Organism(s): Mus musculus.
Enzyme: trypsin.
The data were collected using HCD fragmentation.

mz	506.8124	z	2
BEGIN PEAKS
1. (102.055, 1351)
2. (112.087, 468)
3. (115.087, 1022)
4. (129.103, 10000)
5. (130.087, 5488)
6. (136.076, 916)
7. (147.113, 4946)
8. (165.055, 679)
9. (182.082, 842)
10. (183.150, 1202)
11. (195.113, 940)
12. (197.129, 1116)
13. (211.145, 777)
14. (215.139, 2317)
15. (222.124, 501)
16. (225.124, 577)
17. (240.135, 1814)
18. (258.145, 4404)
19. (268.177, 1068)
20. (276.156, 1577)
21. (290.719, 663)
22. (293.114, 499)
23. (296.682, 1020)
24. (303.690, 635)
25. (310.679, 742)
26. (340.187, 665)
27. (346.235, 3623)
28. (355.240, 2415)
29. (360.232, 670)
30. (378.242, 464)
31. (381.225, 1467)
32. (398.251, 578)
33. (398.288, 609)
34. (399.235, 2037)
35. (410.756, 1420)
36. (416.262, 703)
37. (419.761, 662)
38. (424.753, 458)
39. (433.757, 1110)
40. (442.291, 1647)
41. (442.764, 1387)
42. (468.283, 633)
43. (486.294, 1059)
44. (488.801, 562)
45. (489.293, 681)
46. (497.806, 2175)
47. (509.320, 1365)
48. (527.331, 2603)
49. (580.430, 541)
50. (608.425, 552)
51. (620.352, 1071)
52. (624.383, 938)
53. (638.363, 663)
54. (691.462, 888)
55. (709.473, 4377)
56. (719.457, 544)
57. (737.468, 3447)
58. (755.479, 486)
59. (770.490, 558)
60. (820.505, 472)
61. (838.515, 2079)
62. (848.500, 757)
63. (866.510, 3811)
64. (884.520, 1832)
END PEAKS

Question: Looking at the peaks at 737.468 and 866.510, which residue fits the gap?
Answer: Subtraction gives 129.042, which matches the residue mass of glutamate (E) (129.043).

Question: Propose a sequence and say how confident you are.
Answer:
- ELRKPLEK: very high, 99%

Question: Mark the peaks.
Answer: {"102.055": "a1", "112.087": "immonium R-NH3", "129.103": "y1-H2O", "130.087": "y1-NH3", "147.113": "y1", "183.150": "internal-PL-CO", "211.145": "internal-PL", "215.139": "a2", "225.124": "b2-H2O", "258.145": "y2-H2O", "276.156": "y2", "303.690": "b5-H2O 2+", "340.187": "internal-PLE", "360.232": "b6-H2O 2+", "381.225": "b3-H2O", "398.288": "internal-LRK", "399.235": "b3", "424.753": "b7-H2O 2+", "433.757": "b7 2+", "442.291": "y7 2+", "468.283": "y4-H2O", "486.294": "y4", "497.806": "p-H2O 2+", "509.320": "b4-H2O", "527.331": "b4", "624.383": "b5", "709.473": "a6", "719.457": "b6-H2O", "737.468": "b6", "770.490": "y6", "838.515": "a7", "848.500": "b7-H2O", "866.510": "b7"}

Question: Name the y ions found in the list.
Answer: y1, y2, y4, y6 and y7.